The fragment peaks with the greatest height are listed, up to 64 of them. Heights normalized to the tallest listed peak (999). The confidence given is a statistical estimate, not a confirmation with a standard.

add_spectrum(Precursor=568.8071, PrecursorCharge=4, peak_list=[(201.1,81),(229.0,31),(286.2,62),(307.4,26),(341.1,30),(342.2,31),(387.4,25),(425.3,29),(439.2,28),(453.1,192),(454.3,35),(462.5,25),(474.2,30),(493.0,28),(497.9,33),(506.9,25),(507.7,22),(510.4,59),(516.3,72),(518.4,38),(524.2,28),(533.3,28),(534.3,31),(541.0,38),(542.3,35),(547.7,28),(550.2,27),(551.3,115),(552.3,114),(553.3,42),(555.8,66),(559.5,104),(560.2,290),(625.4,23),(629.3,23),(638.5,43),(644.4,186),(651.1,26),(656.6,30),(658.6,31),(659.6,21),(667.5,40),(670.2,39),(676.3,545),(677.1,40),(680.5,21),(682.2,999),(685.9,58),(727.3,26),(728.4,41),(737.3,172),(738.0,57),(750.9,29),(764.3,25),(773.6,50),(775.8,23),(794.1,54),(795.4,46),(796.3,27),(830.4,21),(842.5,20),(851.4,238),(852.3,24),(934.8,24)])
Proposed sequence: DIIDRNPDLAHVLNDPSVLR (near certain, 99%)
Modifications: none | Elemental formula: C98H162N30O32 | Monoisotopic mass: 2271.1971 Da | Intensity explained: 49% | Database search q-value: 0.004 | Residues the ladder does not order: D1-I2, D4-N6, P7-D8, L9-L13, N14-D15, V18-R20
Assigned peaks: 201.1 [a2], 342.2 [b3], 387.4 [y3], 474.2 [y4], 644.4 [y17^3+], 667.5 [y12^2+], 676.3 [y18-H2O^3+], 682.2 [y18^3+], 727.3 [b6], 737.3 [b13^2+], 851.4 [b15^2+]

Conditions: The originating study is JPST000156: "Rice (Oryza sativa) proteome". Sampled organism(s): Oryza sativa. Experimental condition: material: undifferentiated cultured cells; extract: tryptic digest. Proteolysis was carried out with trypsin. Spectra were acquired on LTQ Orbitrap. Fragment masses are of low resolution, good to about 0.5 m/z.